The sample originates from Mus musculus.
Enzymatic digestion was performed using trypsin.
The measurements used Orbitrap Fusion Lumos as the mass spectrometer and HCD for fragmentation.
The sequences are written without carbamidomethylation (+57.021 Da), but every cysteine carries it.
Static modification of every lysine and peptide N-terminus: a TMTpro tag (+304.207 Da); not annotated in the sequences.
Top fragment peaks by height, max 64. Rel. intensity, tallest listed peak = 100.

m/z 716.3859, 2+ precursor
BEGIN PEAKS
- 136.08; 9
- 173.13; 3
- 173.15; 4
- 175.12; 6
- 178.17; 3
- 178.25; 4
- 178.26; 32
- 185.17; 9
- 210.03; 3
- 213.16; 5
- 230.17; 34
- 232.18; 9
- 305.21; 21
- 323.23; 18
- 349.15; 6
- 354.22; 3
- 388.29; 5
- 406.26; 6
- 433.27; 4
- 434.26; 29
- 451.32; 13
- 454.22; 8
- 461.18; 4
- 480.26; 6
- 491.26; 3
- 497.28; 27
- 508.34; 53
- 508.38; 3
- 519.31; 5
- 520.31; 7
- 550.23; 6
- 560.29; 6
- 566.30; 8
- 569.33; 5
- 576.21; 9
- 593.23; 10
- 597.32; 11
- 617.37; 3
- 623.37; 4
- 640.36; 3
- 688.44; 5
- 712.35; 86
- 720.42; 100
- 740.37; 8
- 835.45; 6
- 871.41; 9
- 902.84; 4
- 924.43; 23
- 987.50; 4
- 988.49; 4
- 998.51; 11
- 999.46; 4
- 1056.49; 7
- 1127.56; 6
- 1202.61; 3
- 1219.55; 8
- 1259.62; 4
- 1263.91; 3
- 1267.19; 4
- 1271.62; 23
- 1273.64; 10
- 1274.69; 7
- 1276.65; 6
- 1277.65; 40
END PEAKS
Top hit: EYDPDGK - 0.99
PTMs: only the fixed ones; Elemental formula: C51[13C]14H100N10[15N]4O21; Theoretical neutral mass: 1430.7539 Da; Bonds covered: 6 of 6; Precursor neutral mass: 1430.757 Da
Fragment ions:
y1 451.32
y2 508.34
y3 623.37
y4 720.42
y5 835.45
y6 998.51
b1 434.26
b2 597.32
b3 712.35
b5 924.43
a1 406.26
a2 569.33
imm(Y) 136.08
tag ion 305.21